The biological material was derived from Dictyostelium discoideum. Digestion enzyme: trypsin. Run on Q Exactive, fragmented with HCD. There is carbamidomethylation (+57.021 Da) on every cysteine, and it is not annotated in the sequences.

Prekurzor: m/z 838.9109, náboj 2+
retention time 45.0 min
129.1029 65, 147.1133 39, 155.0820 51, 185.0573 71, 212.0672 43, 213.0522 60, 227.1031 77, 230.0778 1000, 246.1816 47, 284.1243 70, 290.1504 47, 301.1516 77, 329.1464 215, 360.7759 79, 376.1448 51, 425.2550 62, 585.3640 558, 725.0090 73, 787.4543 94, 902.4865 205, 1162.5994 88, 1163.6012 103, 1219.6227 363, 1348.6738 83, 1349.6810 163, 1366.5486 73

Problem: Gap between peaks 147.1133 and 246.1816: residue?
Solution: Subtraction gives 99.0683, which matches the residue mass of valine (V) (99.0684).

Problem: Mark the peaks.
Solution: 147.1133 -> y1; 246.1816 -> y2; 585.3640 -> y5; 787.4543 -> y7; 902.4865 -> y8; 1162.5994 -> y10; 1219.6227 -> y11; 1348.6738 -> y12; 230.0778 -> b2; 329.1464 -> b3; 129.1029 -> y1-H2O; 212.0672 -> b2-H2O; 213.0522 -> b2-NH3; 301.1516 -> a3; 155.0820 -> internal GP; 227.1031 -> internal PE; 284.1243 -> internal EGP; 1163.6012 -> y10 iso1

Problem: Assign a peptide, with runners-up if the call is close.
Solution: DNVEGPYDTTPEIVK, 99%

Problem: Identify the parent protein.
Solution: KOW domain-containing protein (DDB_G0269640, Q55DJ4), residues 133 to 147.

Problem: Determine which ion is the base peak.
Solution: Assignment for m/z 230.0778: b2, i.e. the first 2 residues (DN), charge 1+.

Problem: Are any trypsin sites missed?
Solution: No missed cleavages.

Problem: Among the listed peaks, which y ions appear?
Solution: y1, y2, y5, y7, y8, y10, y11 and y12.